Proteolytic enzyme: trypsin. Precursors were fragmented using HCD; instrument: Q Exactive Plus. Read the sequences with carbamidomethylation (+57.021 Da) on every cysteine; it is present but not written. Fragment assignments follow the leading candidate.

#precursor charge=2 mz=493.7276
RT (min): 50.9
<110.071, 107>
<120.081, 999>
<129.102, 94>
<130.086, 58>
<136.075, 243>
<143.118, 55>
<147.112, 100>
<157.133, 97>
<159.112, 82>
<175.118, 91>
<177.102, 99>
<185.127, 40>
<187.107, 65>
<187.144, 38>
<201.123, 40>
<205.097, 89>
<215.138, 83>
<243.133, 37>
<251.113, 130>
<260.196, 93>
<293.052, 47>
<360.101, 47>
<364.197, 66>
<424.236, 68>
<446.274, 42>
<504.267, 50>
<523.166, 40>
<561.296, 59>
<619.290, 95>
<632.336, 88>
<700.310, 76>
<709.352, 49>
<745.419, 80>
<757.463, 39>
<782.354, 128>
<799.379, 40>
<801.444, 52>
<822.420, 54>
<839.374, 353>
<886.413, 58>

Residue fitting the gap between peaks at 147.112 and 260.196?
For a gap of 113.084, the match is leucine or isoleucine (L/I), with residue mass 113.084.

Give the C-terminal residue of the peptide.
Lysine, symbol K.

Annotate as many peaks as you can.
- 120.081: F immonium
- 129.102: y1-H2O
- 130.086: y1-NH3
- 136.075: Y immonium
- 147.112: y1
- 177.102: a2
- 205.097: b2
- 215.138: internal EI-CO
- 243.133: internal EI
- 260.196: y2
- 360.101: internal DDE
- 504.267: y4
- 523.166: internal YDDE
- 619.290: y5
- 782.354: y6
- 839.374: y7

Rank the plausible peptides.
FGYDDEIK, 99%

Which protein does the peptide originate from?
Mitochondrial Rho GTPase (AXG93_4530s1130, A0A176VVL6), residues 276 to 283.

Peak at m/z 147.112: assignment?
The peak at m/z 147.112 is the ion y1, which here means the last residue (K), charge 1+.